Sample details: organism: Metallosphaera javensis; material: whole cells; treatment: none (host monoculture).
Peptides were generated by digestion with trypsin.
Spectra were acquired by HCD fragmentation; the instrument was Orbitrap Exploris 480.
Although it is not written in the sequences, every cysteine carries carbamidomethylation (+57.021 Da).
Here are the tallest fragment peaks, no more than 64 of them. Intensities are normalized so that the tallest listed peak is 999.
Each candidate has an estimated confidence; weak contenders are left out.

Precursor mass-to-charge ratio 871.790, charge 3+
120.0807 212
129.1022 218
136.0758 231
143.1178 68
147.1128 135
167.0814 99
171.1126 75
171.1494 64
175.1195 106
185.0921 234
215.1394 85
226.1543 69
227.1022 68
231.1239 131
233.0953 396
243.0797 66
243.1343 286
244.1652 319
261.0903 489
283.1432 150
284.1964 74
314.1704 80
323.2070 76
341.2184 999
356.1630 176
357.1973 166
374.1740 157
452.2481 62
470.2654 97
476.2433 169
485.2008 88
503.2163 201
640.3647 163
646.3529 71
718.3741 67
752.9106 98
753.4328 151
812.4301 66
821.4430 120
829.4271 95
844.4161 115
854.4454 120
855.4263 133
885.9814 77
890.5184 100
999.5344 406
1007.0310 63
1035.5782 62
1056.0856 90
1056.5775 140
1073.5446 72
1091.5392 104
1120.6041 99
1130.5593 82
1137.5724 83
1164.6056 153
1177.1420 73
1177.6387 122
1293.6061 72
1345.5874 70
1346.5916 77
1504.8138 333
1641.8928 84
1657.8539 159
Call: EMIELPMKHPELFQHLGIEPPK, high, 99%
Modified residues: none | Molecular formula: C120H189N29O32S2 | Explained intensity: 64% | Cleavages seen: 11 of 21 | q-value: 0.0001 | Observed mass: 2612.348 Da | Stretches of unproven order: E1-M2, P6-K8, P10-L16, G17-I18
Labelled peaks: 120.0807 [imm F] | 129.1022 [y1-H2O+] | 147.1128 [y1+] | 171.1126 [y3++] | 215.1394 [internal IE-CO] | 226.1543 [y2-H2O+] | 227.1022 [internal PE] | 233.0953 [a2+] | 243.0797 [b2-H2O+] | 243.1343 [internal IE] | 244.1652 [y2+] | 261.0903 [b2+] | 284.1964 [internal LGI] | 323.2070 [y3-H2O+] | 341.2184 [y3+] | 356.1630 [b3-H2O+] | 357.1973 [internal PMK] | 374.1740 [b3+] | 452.2481 [y4-H2O+] | 470.2654 [y4+] | 503.2163 [b4+] | 640.3647 [y6+] | 752.9106 [y13++] | 812.4301 [y14-H2O++] | 821.4430 [y14++] | 999.5344 [y17++] | 1056.0856 [y18++] | 1091.5392 [b9-H2O+] | 1120.6041 [y19++] | 1177.1420 [y20++] | 1177.6387 [y20++ M+1] | 1504.8138 [y13+]